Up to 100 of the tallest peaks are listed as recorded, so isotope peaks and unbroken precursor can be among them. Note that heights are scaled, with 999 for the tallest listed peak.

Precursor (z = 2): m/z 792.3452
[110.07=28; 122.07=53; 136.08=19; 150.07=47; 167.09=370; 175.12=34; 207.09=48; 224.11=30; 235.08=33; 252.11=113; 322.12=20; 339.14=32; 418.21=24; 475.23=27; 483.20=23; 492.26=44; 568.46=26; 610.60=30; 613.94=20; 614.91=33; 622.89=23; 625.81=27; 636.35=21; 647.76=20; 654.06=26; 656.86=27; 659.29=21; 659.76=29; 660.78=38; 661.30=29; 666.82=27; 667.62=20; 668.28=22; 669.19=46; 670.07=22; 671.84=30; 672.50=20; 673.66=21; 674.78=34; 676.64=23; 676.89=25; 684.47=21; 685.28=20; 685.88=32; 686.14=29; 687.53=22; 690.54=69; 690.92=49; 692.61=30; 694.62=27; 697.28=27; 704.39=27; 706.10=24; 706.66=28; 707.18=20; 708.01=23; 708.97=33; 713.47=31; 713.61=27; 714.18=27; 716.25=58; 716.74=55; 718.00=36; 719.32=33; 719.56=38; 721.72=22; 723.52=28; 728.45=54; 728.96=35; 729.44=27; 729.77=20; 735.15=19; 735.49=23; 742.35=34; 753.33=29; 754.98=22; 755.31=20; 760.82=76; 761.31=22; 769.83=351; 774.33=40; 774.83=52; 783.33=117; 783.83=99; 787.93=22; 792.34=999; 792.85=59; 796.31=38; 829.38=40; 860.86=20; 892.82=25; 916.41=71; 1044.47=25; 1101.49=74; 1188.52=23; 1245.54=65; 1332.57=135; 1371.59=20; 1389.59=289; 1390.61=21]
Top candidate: [Carbamidomethyl]-HGSGSGQSSSYGPYR
Match confidence: 45%
Alternative assignments: H[Carbamidomethyl]GSGSGQSSSYGPYR (confidence 45%)
Protein: Hornerin (HRNR, Q86YZ3); Protein's organism: Homo sapiens
Ions assigned, taking the likeliest candidate: 175.12: y1+; 492.26: y4+; 742.35: y6+; 829.38: y7+; 916.41: y8+; 1044.47: y9+; 1101.49: y10+; 1188.52: y11+; 1245.54: y12+; 1332.57: y13+; 1389.59: y14+; 252.11: b2+; 339.14: b3+; 483.20: b5+; 668.28: b7+; 755.31: b8+; 418.21: y3-NH3+; 475.23: y4-NH3+; 1371.59: y14-H2O+; 167.09: a1+; 224.11: a2+; 783.33: precursor-H2O++; 792.34: precursor++; 110.07: imm H; 136.08: imm Y; 783.83: precursor-H2O++ 13C; 792.85: precursor++ 13C

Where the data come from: Source organism: Mus musculus. Protease for the digest: trypsin. MS/MS on Orbitrap Eclipse, fragmentation by HCD.